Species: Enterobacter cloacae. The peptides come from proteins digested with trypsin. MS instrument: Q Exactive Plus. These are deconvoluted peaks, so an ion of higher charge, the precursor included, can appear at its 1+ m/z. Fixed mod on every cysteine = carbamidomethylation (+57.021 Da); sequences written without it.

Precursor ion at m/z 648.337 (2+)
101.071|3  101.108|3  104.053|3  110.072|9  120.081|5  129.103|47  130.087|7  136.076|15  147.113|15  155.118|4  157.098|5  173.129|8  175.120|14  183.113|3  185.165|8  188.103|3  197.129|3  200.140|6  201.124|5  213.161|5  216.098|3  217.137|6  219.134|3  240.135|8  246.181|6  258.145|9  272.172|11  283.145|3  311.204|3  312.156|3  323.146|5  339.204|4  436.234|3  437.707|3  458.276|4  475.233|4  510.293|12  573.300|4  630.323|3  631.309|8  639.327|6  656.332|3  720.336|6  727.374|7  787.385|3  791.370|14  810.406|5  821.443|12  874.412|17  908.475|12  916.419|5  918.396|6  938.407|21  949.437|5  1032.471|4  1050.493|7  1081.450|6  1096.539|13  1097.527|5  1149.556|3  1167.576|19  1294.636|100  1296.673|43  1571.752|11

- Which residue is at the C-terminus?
  That is lysine (K).

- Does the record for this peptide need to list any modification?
  No modification to report.

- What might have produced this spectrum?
  KAGMSPVDYTVK - 0.99

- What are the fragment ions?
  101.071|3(none)  101.108|3(a1)  104.053|3(Imm-M)  110.072|9(none)  120.081|5(none)  129.103|47(y1-18)  130.087|7(y1-17)  136.076|15(Imm-Y)  147.113|15(y1)  155.118|4(none)  157.098|5(none)  173.129|8(none)  175.120|14(none)  183.113|3(b2-17)  185.165|8(none)  188.103|3(none)  197.129|3(none)  200.140|6(b2)  201.124|5(none)  213.161|5(none)  216.098|3(none)  217.137|6(none)  219.134|3(none)  240.135|8(b3-17)  246.181|6(y2)  258.145|9(none)  272.172|11(none)  283.145|3(none)  311.204|3(none)  312.156|3(internal PVD)  323.146|5(none)  339.204|4(none)  436.234|3(none)  437.707|3(none)  458.276|4(none)  475.233|4(b5)  510.293|12(y4)  573.300|4(none)  630.323|3(none)  631.309|8(none)  639.327|6(precursor-18^2)  656.332|3(none)  720.336|6(none)  727.374|7(none)  787.385|3(none)  791.370|14(none)  810.406|5(none)  821.443|12(y7)  874.412|17(none)  908.475|12(y8)  916.419|5(none)  918.396|6(none)  938.407|21(none)  949.437|5(b9)  1032.471|4(b10-18)  1050.493|7(b10)  1081.450|6(none)  1096.539|13(y10)  1097.527|5(none)  1149.556|3(b11)  1167.576|19(y11)  1294.636|100(none)  1296.673|43(none)  1571.752|11(none)